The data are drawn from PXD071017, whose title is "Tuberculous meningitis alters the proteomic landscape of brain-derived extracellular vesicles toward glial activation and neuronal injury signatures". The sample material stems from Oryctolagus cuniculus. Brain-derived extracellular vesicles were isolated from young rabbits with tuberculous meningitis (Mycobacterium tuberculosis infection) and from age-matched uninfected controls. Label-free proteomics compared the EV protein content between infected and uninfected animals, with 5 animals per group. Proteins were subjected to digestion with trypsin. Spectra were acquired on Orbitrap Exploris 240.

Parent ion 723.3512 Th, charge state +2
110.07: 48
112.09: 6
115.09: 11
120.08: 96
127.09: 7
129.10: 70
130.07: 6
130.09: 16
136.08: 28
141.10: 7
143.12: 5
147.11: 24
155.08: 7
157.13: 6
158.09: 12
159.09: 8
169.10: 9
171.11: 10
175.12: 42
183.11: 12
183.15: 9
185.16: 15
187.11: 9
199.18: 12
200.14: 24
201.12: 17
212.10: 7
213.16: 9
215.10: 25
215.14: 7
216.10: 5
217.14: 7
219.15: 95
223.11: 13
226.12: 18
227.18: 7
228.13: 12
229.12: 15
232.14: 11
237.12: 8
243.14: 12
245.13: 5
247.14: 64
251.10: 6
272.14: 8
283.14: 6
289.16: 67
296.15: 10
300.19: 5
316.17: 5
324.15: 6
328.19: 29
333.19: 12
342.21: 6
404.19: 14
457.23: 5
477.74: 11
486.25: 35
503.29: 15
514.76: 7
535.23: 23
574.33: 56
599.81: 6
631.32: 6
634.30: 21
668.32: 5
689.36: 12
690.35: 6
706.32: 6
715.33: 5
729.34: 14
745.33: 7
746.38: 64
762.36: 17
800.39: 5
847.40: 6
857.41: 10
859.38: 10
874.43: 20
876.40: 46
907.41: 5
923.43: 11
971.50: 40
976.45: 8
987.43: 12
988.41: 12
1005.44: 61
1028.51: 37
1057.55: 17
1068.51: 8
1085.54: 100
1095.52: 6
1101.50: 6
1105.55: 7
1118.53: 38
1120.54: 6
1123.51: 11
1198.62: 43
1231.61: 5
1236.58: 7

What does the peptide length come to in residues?
The peptide has 12 residues.

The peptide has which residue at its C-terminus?
Arginine (R).

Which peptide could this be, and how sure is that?
VDILENQVMDNR [0.90]

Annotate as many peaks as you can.
* 175.12 = y1
* 289.16 = y2
* 404.19 = y3
* 535.23 = y4
* 634.30 = y5
* 762.36 = y6
* 876.40 = y7
* 1005.44 = y8
* 1118.53 = y9
* 1231.61 = y10
* 215.10 = b2
* 328.19 = b3
* 158.09 = y1-NH3
* 272.14 = y2-NH3
* 745.33 = y6-NH3
* 859.38 = y7-NH3
* 987.43 = y8-H2O
* 988.41 = y8-NH3
* 1101.50 = y9-NH3
* 187.11 = a2
* 300.19 = a3
* 112.09 = imm(R-NH3)

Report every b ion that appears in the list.
b2 and b3.

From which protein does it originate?
Glutathione S-transferase (LOC100357148, G1TY06), residues 97 to 108; the same sequence is also encoded elsewhere (other genes: 1).

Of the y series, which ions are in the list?
y1, y2, y3, y4, y5, y6, y7, y8, y9 and y10.